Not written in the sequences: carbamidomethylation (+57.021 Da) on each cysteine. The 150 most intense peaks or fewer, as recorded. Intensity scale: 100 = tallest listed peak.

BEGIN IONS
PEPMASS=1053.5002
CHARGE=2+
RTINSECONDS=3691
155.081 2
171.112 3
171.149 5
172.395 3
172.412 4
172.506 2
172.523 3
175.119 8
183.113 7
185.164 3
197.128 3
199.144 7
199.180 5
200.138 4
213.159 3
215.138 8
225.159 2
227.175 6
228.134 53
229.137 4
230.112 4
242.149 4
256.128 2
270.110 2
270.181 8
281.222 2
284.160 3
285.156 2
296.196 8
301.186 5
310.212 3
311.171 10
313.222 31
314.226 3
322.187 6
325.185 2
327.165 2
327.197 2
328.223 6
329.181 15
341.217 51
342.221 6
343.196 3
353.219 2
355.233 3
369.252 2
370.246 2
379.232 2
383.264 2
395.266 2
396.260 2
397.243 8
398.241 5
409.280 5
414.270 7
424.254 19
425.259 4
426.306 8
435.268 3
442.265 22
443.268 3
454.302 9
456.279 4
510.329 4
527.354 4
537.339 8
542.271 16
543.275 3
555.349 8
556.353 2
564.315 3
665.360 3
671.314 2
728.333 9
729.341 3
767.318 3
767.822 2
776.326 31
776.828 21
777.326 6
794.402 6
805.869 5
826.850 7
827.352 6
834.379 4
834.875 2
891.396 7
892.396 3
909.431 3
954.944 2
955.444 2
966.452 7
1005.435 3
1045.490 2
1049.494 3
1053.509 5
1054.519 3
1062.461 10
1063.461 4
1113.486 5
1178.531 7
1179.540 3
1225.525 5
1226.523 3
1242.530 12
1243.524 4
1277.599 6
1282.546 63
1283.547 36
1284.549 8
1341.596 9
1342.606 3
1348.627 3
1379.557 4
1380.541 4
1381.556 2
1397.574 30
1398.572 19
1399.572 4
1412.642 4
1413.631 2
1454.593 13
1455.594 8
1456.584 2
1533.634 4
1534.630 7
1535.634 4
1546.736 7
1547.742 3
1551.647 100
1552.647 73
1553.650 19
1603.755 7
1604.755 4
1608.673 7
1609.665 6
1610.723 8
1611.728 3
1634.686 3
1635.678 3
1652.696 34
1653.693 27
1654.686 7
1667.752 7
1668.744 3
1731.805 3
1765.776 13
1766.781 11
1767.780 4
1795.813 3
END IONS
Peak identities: y1 +R = 175.119 | y2 +F = 322.187 | y4 +GY = 542.271 | y5 +E = 671.314 | y6 +G = 728.333 | y7 +Y = 891.396 | y8 +N = 1005.435 | y9 +G = 1062.461 | y10 +Y = 1225.525 | y11 +G = 1282.546 | y12 +N(deam) = 1397.574 | y13 +G = 1454.593 | y14 +P = 1551.647 | y14++ = 776.326 | y15 +T = 1652.696 | y15++ = 826.850 | y16 +I = 1765.776 | b3 +AGV = 228.134 | b4 +I = 341.217 | b5 +I = 454.302 | b6 +T = 555.349 | y12-H2O = 1379.557 | y12-NH3 = 1380.541 | y14-H2O = 1533.634 | y14-NH3 = 1534.630 | y14-H2O++ = 767.318 | y15-H2O = 1634.686 | y15-NH3 = 1635.678 | b6-H2O = 537.339 | a3 = 200.138 | a4 = 313.222 | a5 = 426.306 | a6 = 527.354 | int. PG = 155.081 | int. VI-CO = 185.164 | int. IT-H2O = 197.128 | int. II-CO = 199.180 | int. VI = 213.159 | int. IT = 215.138 | int. II = 227.175 | int. TPG = 256.128 | int. PGN(deam) = 270.110 | int. GVI = 270.181 | int. IIT-H2O = 310.212 | int. IIT = 328.223 | int. GVII = 383.264 | b3 isotope = 229.137 | a4 isotope = 314.226 | b4 isotope = 342.221 | y4 isotope = 543.275 | b6 isotope = 556.353 | y6 isotope = 729.341 | y14-H2O++ isotope = 767.822 | y14++ isotope = 776.828 | y14++ 2nd isotope = 777.326 | y15++ isotope = 827.352 | y7 isotope = 892.396 | y9 isotope = 1063.461 | y10 isotope = 1226.523 | y11 isotope = 1283.547 | y11 2nd isotope = 1284.549 | y12-NH3 isotope = 1381.556 | y12 isotope = 1398.572 | y12 2nd isotope = 1399.572 | y13 isotope = 1455.594 | y14-NH3 isotope = 1535.634 | y14 isotope = 1552.647 | y14 2nd isotope = 1553.650 | y15 isotope = 1653.693 | y15 2nd isotope = 1654.686 | y16 isotope = 1766.781 | y16 2nd isotope = 1767.780
Best candidate: AGVIITPGN(deam)GYGNYGEGYFR
Estimated confidence: very high, 99%
Chemical formula: C96H136N24O30
Theoretical neutral mass: 2104.9854 Da
Share of listed intensity explained: 71%
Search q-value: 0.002
Stretches of unproven order: A1-V3, G17-Y18

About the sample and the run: The specimen is from Moorella thermoacetica ATCC 39073. The sample: strain: ATCC 39073; material: spores; treatment: sporulation at 55 °C; medium: meat liver agar; extract: total spore protein extract. The proteins had been digested by trypsin. The instrument in this experiment was Exactive Plus; ions were fragmented by HCD.